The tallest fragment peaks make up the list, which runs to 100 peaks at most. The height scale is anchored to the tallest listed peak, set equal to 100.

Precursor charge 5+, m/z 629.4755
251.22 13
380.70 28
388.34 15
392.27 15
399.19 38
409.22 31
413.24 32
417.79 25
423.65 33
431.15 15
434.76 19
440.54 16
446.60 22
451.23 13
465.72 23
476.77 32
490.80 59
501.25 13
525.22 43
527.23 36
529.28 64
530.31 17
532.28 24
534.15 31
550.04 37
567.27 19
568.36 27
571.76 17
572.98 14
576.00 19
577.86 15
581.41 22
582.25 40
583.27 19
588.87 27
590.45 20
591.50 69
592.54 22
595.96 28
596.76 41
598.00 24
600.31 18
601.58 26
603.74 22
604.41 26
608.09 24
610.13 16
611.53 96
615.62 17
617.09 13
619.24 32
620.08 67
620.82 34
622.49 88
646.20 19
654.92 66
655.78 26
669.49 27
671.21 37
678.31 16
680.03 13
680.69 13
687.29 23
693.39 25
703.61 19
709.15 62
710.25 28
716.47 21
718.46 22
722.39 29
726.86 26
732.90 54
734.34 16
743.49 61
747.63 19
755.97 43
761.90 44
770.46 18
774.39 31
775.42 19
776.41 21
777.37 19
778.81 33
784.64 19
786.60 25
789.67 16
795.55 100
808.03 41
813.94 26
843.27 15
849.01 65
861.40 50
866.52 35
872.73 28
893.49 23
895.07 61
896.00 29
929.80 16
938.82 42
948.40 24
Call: [+304.2071]-SHAC[+57.0215]GYSNSSGC[+57.0215]GRPQNASSSC[+57.0215]QSHR (high, 99%)
Modifications: a TMTpro tag on the N-terminus, carbamidomethylation on C4, carbamidomethylation on C12 and carbamidomethylation on C22
Formula: C115[13C]7H192N44[15N]2O46S3
Precursor mass error: -0.8 ppm
Intensity explained: 32%
Bonds covered: 19 of 25
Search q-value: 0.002
Protein match: Filaggrin-2 (FLG2, Q5D862)
Species: Homo sapiens
Neutral mass: 3142.341 Da
Order taken from the database: S7-N8, G13-R14, P15-Q16, N17-A18, S24-R26
Assignments: {"b1": 392.27, "y3": 399.19, "b5²⁺": 409.22, "b6²⁺": 490.80, "a2": 501.25, "y4": 527.23, "b2": 529.28, "b2 isotope": 530.31, "b8²⁺": 591.50, "b3": 600.31, "b16³⁺": 671.21, "y5": 687.29, "b18³⁺": 732.90, "b19³⁺": 761.90, "y6": 774.39, "y6 isotope": 775.42, "y14²⁺": 786.60, "y22³⁺": 795.55, "y23³⁺": 849.01, "y7": 861.40, "y15²⁺": 866.52, "b14²⁺": 893.49, "y16²⁺": 895.07, "y17²⁺": 938.82, "y8": 948.40}

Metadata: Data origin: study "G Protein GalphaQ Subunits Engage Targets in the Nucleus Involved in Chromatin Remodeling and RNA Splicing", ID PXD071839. Source species: Homo sapiens. Proximity labeling screen to identify signaling partners of the G protein alpha subunit Galphaq in HEK293A cells using TurboID fused to wild-type or constitutively active (Q209L) Galphaq, with a plasma membrane-targeted TurboID-CaaX as a non-specific control, each in triplicate. Biotinylated proteins were captured by streptavidin and quantified by TMT10plex multiplexed LC-MS/MS. Sample details: strain: HEK293A; material: cells; extract: streptavidin pulldown of biotinylated proteins; multiplexed conditions: Galphaq(Q209L)-TurboID, Galphaq(wild type)-TurboID, TurboID-CaaX control. Digestion protease: trypsin. MS2 spectra: CID, acquired on Orbitrap Fusion. Low-resolution MS/MS; allow 0.5 m/z on fragment masses.